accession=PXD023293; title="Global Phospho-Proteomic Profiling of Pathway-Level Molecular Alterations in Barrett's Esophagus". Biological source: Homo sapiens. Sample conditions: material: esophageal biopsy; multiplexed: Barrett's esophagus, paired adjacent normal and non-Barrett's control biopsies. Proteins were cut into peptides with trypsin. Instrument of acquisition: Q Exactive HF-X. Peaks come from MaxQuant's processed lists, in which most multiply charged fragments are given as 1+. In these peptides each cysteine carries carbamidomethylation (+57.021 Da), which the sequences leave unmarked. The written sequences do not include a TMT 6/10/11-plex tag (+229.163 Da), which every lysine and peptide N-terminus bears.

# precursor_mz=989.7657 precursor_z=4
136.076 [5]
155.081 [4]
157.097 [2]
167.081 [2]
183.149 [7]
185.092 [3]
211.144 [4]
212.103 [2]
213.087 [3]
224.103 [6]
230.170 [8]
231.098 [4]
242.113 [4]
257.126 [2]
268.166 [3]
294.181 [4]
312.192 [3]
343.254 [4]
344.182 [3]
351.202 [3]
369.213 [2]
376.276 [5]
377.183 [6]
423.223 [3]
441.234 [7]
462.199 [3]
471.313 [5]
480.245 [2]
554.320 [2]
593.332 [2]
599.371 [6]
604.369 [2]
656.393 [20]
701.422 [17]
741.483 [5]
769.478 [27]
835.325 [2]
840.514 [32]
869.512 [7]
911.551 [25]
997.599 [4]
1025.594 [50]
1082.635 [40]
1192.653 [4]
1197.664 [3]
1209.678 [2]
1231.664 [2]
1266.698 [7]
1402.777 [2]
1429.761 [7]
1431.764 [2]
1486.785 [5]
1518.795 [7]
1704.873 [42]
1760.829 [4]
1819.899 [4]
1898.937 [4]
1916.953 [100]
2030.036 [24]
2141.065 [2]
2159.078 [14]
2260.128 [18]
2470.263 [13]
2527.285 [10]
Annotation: 376.276: y1 +K; 604.369: y3 +PM; 701.422: y4 +P; 869.512: y6 +PA; 1082.635: y8 +GR; 1197.664: y9 +D; 1431.764: y11 +YA; 1518.795: y12 +S; 1704.873: y13 +W; 1819.899: y14 +D; 1916.953: y15 +P; 2030.036: y16 +L; 2159.078: y17 +E; 2260.128: y18 +T; 2470.263: y20 +PL; 2527.285: y21 +G; 343.254: b1 +L; 471.313: b2 +Q; 599.371: b3 +Q; 656.393: b4 +G; 769.478: b5 +L; 840.514: b6 +A; 911.551: b7 +A; 1025.594: b8 +N; 1209.678: b10 +PS; 1266.698: b11 +G; 1429.761: b12 +Y; 1486.785: b13 +G; 1898.937: y15-18; 2141.065: y17-18; 1192.653: b10-17; 741.483: a5; 997.599: a8; 155.081: int. GP; 157.097: int. PS-28; 167.081: int. PS-18; 183.149: int. PL-28; 185.092: int. PS; 211.144: int. PL; 212.103: int. NP; 213.087: int. PD; 224.103: int. PSG-18; 231.098: int. TE; 242.113: int. PSG; 257.126: int. QQ; 268.166: int. GPL; 294.181: int. PLT-18; 312.192: int. PLT; 344.182: int. LTE; 369.213: int. GPLT; 441.234: int. PLTE; 462.199: int. PSGYG; 554.320: int. PLTEL; 136.076: immonium Y; 230.170: whole tag
Leading candidate: LQQGLAANPSGYGPLTELPDWSYADGRPAPPMK [99%]
Modifications: only the fixed ones
Elemental formula: C173[13C]8H277N43[15N]2O52S
Calculated mass: 3955.0344 Da
Error: -0.2 ppm
Explained intensity: 96%
Backbone bonds with an ion: 26 of 32
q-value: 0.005
Source protein: Large ribosomal subunit protein mL52 (MRPL52, Q86TS9)
Location: 29-61
Taxon: Homo sapiens
Measured neutral mass: 3955.034 Da